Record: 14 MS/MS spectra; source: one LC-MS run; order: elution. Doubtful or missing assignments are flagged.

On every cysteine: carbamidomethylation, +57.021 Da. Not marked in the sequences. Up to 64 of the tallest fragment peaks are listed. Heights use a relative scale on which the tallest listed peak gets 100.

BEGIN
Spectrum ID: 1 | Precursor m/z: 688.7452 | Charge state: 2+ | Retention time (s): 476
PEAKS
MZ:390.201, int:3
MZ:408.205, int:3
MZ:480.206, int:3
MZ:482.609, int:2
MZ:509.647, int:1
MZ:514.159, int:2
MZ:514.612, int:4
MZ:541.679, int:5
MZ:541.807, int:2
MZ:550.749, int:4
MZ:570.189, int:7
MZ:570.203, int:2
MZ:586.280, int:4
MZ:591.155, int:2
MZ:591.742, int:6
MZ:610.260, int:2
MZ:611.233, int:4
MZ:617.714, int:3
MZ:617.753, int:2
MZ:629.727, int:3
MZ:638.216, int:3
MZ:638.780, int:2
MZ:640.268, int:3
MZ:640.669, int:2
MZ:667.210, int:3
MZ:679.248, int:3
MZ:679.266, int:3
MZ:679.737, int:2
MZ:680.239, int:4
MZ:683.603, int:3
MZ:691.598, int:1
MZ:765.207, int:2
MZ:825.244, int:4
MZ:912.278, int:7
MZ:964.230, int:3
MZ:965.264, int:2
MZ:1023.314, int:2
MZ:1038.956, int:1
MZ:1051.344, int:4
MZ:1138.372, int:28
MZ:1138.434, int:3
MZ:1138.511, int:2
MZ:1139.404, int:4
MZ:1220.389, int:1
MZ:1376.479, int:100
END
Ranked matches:
1) THPESCSY[Phospho]CR, fairly confident
Molecular formula: C51H78N17O22PS2
Error: +5.2 ppm
Share of listed intensity explained: 57%
Assignments:
y5+ 825.24
y6+ 912.28
y8+ 1138.37
y9++ 638.22
y7-H2O+ 1023.31
precursor-H2O++ 679.74
precursor-NH3++ 680.24
precursor+ 1376.48

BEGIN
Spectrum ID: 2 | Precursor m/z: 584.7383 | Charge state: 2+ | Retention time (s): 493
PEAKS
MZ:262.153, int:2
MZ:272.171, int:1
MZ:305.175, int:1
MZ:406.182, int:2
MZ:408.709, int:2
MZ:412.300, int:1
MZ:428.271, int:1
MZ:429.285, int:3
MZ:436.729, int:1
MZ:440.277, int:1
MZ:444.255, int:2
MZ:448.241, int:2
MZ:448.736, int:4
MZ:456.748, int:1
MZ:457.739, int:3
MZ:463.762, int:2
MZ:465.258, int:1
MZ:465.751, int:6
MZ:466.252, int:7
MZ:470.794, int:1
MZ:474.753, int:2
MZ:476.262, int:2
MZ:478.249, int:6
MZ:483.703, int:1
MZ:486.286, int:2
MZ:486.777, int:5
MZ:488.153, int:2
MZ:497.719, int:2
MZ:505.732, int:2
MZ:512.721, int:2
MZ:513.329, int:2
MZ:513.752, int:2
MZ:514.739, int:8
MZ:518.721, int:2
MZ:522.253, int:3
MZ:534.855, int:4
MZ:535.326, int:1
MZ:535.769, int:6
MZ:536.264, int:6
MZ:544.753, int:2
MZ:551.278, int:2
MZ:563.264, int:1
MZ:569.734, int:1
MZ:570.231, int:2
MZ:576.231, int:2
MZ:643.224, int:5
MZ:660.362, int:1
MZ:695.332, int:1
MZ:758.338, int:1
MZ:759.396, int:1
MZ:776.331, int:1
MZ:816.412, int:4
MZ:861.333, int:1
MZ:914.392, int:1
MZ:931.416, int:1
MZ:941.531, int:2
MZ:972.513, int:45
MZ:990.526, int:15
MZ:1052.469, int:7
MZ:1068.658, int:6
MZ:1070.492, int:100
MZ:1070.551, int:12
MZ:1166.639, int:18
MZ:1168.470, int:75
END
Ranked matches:
1) S[Phospho]RSYS[Phospho]PRR, leaning
2) SRS[Phospho]YS[Phospho]PRR, doubtful
3) S[Phospho]RSY[Phospho]SPRR, doubtful
These differ only in where the modification sits.
Assignments for the leading candidate:
y3+ 428.27
y5+ 758.34
y5-H3PO4+ 660.36
b5-H3PO4+ 643.22
precursor-NH3++ 576.23
precursor+ 1168.47

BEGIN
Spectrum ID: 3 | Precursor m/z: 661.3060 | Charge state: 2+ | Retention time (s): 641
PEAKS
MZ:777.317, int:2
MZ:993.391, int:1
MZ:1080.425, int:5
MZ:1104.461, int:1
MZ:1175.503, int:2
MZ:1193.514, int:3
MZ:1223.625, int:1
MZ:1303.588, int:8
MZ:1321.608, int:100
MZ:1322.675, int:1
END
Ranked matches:
1) KLSSETY[Phospho]SQAK, fairly confident
Molecular formula: C53H89N14O23P
Error: +0.9 ppm
Share of listed intensity explained: 92%
Assignments:
y6+ 777.32
y8+ 993.39
y9+ 1080.43
y10+ 1193.51
b9+ 1104.46
b10+ 1175.50
precursor+ 1321.61

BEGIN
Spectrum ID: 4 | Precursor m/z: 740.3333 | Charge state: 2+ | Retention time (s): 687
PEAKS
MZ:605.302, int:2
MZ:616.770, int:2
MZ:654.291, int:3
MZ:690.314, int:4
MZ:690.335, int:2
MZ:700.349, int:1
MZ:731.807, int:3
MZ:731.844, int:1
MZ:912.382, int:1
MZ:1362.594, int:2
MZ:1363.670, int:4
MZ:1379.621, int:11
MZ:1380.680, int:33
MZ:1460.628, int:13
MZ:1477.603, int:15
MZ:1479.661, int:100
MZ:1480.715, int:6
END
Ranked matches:
1) ATPAQT[Phospho]PRSEDAR, doubtful
2) ATPAQTPRS[Phospho]EDAR, doubtful
These differ only in where the modification sits.
Assignments for the leading candidate:
y11++ 654.29
y11-H3PO4++ 605.30
precursor-NH3++ 731.81
precursor+ 1479.66

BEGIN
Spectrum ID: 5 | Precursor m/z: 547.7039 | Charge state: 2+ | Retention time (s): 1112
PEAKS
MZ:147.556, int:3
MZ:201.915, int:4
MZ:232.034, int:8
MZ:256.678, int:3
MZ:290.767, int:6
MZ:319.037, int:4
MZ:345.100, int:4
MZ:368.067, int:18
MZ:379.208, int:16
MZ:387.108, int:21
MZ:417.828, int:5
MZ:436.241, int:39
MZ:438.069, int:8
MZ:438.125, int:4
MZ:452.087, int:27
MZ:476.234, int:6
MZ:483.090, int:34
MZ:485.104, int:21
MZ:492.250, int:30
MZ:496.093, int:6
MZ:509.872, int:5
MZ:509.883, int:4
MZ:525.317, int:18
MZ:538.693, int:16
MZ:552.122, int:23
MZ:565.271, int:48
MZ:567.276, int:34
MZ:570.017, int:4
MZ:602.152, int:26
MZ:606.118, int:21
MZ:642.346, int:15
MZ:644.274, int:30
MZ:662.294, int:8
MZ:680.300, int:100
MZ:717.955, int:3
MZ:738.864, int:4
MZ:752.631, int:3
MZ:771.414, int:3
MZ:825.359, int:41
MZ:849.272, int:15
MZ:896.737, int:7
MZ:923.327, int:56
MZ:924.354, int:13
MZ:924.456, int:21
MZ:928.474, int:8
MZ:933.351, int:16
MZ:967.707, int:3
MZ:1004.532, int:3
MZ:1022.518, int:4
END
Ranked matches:
1) GNY[Phospho]DEGFGR, confident
Molecular formula: C43H60N13O19P
Error: +6.1 ppm
Share of listed intensity explained: 35%
Assignments:
y3+ 379.21
y5+ 565.27
y6+ 680.30
y7+ 923.33
y6-H2O+ 662.29
a3+ 387.11
precursor-H2O++ 538.69
internal NY[Phospho]DE 602.15

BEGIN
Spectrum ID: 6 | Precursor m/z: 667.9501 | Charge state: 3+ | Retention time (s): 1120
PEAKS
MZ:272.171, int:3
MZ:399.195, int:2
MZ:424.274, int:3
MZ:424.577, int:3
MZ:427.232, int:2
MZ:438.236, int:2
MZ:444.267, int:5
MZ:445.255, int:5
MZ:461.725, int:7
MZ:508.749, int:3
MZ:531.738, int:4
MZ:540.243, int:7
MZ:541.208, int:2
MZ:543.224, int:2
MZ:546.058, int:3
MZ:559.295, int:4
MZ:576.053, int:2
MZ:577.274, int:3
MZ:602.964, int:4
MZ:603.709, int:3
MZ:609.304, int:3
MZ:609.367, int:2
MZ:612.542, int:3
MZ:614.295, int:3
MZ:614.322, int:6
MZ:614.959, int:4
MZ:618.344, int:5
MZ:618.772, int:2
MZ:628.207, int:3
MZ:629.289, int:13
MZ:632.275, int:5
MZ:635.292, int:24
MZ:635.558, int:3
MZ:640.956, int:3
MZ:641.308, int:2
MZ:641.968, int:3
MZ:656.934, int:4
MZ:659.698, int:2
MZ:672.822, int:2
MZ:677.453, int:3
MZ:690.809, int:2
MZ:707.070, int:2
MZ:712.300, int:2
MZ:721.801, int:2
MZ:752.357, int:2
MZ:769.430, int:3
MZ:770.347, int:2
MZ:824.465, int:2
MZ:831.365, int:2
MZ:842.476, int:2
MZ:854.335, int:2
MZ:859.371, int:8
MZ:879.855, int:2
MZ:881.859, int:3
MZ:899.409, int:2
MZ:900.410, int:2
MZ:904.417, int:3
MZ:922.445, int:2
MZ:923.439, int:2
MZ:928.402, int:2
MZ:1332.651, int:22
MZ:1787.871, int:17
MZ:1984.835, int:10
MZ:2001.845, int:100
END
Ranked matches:
1) M[Oxidation]HIEKDET[Phospho]PLST[Phospho]PTAR, tentative
2) M[Oxidation]HIEKDET[Phospho]PLS[Phospho]TPTAR, doubtful
3) M[Oxidation]HIEKDET[Phospho]PLSTPT[Phospho]AR, doubtful
These differ only in where the modification sits.
Assignments for the leading candidate:
y6+ 712.30
y8+ 922.45
y8++ 461.73
y14++ 859.37
b6+ 770.35
b7+ 899.41
y4-NH3+ 427.23
y6-H3PO4+ 614.32
y8-H3PO4+ 824.47
y8-H2O+ 904.42
y9-H2O++ 543.22
b9-H3PO4++ 540.24
precursor-H3PO4+++ 635.29
precursor+ 2001.85
b7+ iso1 900.41

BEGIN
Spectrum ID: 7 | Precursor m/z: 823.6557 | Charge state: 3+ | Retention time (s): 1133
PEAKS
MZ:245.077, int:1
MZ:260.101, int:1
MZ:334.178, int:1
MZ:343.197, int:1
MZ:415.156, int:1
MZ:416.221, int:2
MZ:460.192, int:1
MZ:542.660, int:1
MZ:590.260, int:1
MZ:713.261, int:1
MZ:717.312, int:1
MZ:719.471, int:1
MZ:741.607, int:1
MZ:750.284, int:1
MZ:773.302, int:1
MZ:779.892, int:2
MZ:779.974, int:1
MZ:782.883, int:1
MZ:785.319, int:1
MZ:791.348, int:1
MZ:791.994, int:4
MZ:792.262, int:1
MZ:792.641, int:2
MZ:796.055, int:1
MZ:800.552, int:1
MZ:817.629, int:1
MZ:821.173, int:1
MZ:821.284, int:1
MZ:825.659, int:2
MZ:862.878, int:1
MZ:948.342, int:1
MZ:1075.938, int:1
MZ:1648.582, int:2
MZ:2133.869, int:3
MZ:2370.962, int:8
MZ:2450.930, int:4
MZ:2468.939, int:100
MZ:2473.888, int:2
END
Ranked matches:
1) YGLQDS[Phospho]DEEEEEHPSKTS[Phospho]TK, doubtful
2) YGLQDSDEEEEEHPS[Phospho]KTS[Phospho]TK, doubtful
3) YGLQDS[Phospho]DEEEEEHPSKTST[Phospho]K, doubtful
4) YGLQDS[Phospho]DEEEEEHPS[Phospho]KTSTK, doubtful
These differ only in where the modification sits.
Assignments for the leading candidate:
y3+ 415.16
y18+++ 750.28
b3+ 334.18
b13++ 821.28
y18-H3PO4++ 1075.94
precursor+ 2468.94

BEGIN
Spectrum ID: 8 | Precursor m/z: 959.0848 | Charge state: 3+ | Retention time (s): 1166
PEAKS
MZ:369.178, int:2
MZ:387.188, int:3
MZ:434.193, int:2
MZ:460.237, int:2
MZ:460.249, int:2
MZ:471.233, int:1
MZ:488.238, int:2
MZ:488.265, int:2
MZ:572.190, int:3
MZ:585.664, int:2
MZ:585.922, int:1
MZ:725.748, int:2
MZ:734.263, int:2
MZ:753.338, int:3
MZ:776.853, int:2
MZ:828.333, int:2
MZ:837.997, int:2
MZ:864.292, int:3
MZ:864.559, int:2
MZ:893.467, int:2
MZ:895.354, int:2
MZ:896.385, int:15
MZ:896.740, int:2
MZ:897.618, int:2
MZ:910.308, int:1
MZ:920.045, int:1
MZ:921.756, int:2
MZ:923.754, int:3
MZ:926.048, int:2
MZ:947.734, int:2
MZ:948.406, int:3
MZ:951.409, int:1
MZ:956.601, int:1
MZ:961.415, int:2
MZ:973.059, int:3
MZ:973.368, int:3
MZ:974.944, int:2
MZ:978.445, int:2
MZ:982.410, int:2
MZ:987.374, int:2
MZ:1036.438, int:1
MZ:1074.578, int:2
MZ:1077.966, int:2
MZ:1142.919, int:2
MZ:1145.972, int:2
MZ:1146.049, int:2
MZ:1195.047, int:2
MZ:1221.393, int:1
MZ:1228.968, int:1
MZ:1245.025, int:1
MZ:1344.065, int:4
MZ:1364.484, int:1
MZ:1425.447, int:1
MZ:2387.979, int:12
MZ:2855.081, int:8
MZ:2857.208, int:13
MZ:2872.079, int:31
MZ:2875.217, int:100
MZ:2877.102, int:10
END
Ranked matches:
1) TSPTTPEASATNS[Phospho]PCTSKPAT[Phospho]PAPSEK, doubtful
2) TSPTTPEASATNSPCTS[Phospho]KPAT[Phospho]PAPSEK, doubtful
3) TSPTTPEAS[Phospho]ATNSPCTSKPAT[Phospho]PAPSEK, doubtful
4) TSPTTPEASATNS[Phospho]PCTS[Phospho]KPATPAPSEK, doubtful
These differ only in where the modification sits.
Assignments for the leading candidate:
y4+ 460.24
y21++ 1145.97
y22+ 2387.98
y23++ 1245.03
y25++ 1344.07
y25+++ 896.39
b4+ 387.19
b5+ 488.24
b4-H2O+ 369.18
precursor+ 2875.22

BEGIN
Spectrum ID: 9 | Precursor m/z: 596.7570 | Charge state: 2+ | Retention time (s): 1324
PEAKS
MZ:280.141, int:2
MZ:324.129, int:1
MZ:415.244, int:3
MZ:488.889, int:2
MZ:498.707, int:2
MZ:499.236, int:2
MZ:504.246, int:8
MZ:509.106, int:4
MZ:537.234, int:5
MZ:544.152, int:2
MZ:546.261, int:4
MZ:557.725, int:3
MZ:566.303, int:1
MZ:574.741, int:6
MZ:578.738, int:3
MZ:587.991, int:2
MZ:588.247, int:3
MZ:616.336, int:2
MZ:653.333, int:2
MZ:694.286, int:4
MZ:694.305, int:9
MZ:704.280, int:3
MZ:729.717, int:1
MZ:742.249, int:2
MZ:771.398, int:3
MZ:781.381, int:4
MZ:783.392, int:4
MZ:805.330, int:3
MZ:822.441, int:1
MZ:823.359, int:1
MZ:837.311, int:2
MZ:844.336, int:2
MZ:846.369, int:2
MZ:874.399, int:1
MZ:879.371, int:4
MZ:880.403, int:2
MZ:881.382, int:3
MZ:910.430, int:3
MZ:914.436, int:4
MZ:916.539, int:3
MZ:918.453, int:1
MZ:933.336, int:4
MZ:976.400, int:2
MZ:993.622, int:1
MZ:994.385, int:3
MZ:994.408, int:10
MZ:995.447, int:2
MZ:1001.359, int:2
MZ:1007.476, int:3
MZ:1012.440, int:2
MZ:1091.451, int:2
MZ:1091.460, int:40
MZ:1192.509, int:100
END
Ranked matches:
1) TPDGQY[Phospho]IYR, fairly confident
2) TPDGQYIY[Phospho]R, doubtful
These differ only in where the modification sits.
Molecular formula: C50H74N13O19P
Error: +2.8 ppm
Share of listed intensity explained: 63%
Assignments for the leading candidate:
y4+ 694.31
y6+ 879.37
y7+ 994.41
y8+ 1091.46
b6+ 742.25
y5-NH3+ 805.33
y7-H2O+ 976.40
y8-H2O++ 537.23
b7-H2O+ 837.31
b8-NH3+ 1001.36
precursor-NH3++ 588.25
precursor+ 1192.51

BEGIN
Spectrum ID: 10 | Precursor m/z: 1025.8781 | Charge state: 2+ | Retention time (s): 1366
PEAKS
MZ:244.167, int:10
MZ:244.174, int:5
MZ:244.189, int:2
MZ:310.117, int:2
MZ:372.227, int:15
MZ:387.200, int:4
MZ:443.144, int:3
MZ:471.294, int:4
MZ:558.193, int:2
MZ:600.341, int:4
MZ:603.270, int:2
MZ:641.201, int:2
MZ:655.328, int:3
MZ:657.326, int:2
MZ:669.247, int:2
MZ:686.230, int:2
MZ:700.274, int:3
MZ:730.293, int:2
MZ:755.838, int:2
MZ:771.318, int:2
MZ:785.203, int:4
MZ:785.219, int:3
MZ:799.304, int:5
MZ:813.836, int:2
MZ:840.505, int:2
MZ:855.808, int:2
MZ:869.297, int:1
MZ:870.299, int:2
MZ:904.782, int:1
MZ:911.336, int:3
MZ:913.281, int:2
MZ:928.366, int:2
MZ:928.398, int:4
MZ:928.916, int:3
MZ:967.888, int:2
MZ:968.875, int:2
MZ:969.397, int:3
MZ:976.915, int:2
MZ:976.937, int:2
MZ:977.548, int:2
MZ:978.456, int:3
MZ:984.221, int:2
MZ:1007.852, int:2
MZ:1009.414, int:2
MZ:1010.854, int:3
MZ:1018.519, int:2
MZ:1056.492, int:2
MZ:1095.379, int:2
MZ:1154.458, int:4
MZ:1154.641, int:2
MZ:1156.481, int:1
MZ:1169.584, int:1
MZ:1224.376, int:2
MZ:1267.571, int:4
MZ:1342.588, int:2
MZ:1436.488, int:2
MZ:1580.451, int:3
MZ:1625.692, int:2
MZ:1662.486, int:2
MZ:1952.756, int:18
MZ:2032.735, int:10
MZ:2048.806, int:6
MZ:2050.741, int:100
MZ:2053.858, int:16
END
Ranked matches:
1) S[Phospho]EEDNEIES[Phospho]EEEVQPK, confident
Molecular formula: C76H121N19O43P2
Error: +3.7 ppm
Share of listed intensity explained: 51%
Assignments:
y2+ 244.17
y3+ 372.23
y4+ 471.29
y5+ 600.34
y9+ 1154.46
b12+ 1580.45
y9-H3PO4+ 1056.49
y10-H3PO4+ 1169.58
b4-H3PO4+ 443.14
b6-H3PO4+ 686.23
b7-H3PO4+ 799.30
b8-H3PO4+ 928.37
b10-H3PO4+ 1224.38
b13-NH3+ 1662.49
precursor+ 2050.74

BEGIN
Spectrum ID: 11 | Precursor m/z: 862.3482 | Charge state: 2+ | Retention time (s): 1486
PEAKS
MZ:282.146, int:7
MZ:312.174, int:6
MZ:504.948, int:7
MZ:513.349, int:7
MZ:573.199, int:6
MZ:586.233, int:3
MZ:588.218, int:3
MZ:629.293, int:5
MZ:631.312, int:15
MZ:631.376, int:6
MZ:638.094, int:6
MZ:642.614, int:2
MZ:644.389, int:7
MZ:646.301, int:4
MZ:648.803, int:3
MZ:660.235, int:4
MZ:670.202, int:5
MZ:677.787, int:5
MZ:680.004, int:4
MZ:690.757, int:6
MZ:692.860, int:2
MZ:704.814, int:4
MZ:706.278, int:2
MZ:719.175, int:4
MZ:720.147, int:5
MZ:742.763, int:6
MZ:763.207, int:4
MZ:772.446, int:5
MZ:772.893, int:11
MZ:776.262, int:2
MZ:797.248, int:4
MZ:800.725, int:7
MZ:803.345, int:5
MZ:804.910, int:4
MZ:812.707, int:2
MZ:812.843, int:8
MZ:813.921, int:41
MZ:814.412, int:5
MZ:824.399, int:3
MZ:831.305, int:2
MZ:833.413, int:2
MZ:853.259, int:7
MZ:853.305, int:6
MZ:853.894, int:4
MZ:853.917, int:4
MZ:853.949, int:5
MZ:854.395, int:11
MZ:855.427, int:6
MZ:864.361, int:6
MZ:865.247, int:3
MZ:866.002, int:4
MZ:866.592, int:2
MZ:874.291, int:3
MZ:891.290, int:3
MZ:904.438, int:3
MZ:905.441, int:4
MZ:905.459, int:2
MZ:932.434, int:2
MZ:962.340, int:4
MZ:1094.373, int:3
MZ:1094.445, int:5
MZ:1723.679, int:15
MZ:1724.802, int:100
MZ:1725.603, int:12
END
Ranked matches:
1) DTLY[Phospho]SCAAMPNSASR, tentative
2) DT[Phospho]LYSCAAMPNSASR, doubtful
3) DTLYS[Phospho]CAAMPNSASR, doubtful
These differ only in where the modification sits.
Assignments for the leading candidate:
y6+ 631.31
y8+ 833.41
y9+ 904.44
b4+ 573.20
b5+ 660.24
b7+ 891.29
b8+ 962.34

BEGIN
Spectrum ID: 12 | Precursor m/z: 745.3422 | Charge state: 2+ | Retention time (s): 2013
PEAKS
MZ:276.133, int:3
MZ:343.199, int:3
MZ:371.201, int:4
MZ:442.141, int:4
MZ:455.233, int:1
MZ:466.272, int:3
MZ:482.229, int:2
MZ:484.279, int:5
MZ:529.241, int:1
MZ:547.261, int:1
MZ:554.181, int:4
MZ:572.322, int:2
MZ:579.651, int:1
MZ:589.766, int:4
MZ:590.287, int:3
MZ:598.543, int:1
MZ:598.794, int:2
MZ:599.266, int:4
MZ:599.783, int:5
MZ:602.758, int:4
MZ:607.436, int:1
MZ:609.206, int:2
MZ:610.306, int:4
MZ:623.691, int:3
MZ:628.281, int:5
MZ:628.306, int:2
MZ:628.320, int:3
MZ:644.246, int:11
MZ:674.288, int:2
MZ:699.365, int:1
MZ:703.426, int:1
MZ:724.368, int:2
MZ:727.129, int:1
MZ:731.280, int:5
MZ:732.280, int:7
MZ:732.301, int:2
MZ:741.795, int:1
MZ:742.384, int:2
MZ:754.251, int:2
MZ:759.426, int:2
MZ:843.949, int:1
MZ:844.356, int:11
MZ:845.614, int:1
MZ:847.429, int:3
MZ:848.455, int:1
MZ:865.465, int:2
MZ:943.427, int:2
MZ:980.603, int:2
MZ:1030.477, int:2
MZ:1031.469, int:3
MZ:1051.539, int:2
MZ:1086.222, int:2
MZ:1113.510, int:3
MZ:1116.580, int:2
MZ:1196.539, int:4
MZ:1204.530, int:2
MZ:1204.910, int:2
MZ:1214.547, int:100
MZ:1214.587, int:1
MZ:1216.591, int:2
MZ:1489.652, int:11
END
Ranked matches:
1) FQPSSVLSPY[Phospho]ER, confident
Molecular formula: C64H97N16O23P
Error: +3.2 ppm
Share of listed intensity explained: 55%
Assignments:
y4+ 644.25
y5+ 731.28
y6+ 844.36
y7+ 943.43
y8+ 1030.48
y10+ 1214.55
b2+ 276.13
b5+ 547.26
y10-H2O+ 1196.54
y10-NH3++ 599.27
b5-H2O+ 529.24
b6-H2O+ 628.31
b7-NH3+ 742.38
internal PSSVL 484.28

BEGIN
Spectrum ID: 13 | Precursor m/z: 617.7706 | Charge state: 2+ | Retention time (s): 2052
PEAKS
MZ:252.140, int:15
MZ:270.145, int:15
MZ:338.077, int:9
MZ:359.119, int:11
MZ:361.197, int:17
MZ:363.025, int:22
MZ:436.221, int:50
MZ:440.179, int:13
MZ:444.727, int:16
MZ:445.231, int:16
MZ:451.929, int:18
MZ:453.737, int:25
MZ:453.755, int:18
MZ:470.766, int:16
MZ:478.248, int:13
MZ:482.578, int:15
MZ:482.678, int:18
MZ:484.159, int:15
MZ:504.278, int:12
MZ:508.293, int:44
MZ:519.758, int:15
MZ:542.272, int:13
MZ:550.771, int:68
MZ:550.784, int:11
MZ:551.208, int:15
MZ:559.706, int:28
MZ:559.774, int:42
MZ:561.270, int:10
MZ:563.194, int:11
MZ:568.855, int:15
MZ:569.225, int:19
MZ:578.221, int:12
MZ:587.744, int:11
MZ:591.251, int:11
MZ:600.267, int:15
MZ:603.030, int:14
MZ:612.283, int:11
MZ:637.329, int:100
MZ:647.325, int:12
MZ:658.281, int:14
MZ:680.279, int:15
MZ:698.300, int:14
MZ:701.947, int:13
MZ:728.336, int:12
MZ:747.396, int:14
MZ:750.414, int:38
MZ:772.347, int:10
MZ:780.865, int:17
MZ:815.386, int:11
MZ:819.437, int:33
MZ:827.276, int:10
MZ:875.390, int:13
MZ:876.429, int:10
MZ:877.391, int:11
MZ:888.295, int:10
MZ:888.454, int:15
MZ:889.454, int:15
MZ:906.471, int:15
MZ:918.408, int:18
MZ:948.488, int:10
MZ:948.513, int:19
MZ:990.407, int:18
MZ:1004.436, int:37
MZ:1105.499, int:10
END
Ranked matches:
1) ETSS[Phospho]LESFVR, fairly confident
Molecular formula: C49H80N13O22P
Error: -1.0 ppm
Share of listed intensity explained: 25%
Assignments:
y4+ 508.29
y5+ 637.33
y6+ 750.41
y8+ 1004.44
y9+ 1105.50
y7-H3PO4+ 819.44
y8-H3PO4+ 906.47
y8-H3PO4++ 453.74

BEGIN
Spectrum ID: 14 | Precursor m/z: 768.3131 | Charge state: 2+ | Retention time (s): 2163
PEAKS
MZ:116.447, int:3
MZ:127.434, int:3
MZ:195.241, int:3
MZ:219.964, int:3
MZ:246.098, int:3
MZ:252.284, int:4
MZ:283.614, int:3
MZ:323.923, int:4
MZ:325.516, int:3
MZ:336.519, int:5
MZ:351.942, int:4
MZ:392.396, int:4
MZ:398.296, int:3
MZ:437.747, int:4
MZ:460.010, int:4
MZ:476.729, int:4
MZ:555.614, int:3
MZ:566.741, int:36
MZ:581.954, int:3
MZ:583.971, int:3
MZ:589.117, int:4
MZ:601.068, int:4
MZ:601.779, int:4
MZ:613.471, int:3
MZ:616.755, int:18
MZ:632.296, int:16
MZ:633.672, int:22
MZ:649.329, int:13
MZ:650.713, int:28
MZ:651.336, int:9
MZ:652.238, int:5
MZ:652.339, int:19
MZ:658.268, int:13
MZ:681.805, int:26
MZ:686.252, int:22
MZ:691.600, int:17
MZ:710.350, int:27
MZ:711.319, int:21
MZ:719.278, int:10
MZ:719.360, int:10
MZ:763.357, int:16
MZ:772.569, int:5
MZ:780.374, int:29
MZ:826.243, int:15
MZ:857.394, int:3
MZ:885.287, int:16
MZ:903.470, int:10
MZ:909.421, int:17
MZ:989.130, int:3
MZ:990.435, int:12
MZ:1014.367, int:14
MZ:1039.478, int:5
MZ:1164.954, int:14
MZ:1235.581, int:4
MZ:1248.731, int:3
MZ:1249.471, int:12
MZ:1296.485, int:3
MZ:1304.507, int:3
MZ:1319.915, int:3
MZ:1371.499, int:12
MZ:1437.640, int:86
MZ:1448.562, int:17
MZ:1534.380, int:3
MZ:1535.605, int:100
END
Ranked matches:
1) SSLS[Phospho]GDEEDELFK, fairly confident
Molecular formula: C61H95N14O30P
Error: +2.6 ppm
Share of listed intensity explained: 29%
Assignments:
y5+ 651.34
y6+ 780.37
y7+ 909.42
b8+ 885.29
y6-NH3+ 763.36
y11-H3PO4++ 632.30
b7-H3PO4+ 658.27
b12-H2O+ 1371.50
precursor+ 1535.61

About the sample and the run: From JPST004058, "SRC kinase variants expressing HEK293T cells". In terms of species, the sample is from Homo sapiens. Sample conditions: strain: HEK293T; material: cell lysate; extract: TiO2 phosphopeptide enrichment. The digestion used trypsin.